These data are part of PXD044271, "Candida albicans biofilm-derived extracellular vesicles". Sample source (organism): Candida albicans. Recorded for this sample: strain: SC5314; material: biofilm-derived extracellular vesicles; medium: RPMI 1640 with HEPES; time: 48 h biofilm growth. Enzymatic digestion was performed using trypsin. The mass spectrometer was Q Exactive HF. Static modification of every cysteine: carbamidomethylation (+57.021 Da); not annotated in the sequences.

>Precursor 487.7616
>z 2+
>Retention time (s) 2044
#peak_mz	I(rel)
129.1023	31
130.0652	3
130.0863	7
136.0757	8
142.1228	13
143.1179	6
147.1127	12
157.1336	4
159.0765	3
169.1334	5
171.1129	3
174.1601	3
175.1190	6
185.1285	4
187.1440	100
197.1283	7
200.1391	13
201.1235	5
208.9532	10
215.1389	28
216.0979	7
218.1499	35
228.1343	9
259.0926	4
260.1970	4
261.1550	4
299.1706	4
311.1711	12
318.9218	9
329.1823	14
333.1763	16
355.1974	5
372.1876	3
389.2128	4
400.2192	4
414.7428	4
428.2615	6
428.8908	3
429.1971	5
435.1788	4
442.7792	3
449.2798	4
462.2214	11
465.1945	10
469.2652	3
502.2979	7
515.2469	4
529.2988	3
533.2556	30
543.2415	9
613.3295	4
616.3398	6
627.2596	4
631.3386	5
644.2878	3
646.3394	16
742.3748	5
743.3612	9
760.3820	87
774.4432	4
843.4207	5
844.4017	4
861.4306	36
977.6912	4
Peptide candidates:
1) ITNLAEDAK - 0.75
2) ITNIAEDAK - 0.20
The sequence fits with Ile and with Leu.
Neutral mass: 973.509 Da
Identified fragments (best match): y1 = 147.11 | y2 = 218.15 | y3 = 333.18 | y4 = 462.22 | y5 = 533.26 | y6 = 646.34 | y7 = 760.38 | y8 = 861.43 | b2 = 215.14 | b3 = 329.18 | y1-H2O = 129.10 | y1-NH3 = 130.09 | y2-H2O = 200.14 | y2-NH3 = 201.12 | y5-H2O = 515.25 | y7-H2O = 742.37 | y7-NH3 = 743.36 | y8-H2O = 843.42 | y8-NH3 = 844.40 | b2-H2O = 197.13 | b3-H2O = 311.17 | a2 = 187.14 | internal LA-CO = 157.13 | internal LA = 185.13 | internal TN = 216.10 | internal NL = 228.13 | internal NLA = 299.17 | internal TNLA = 400.22 | internal LAED = 429.20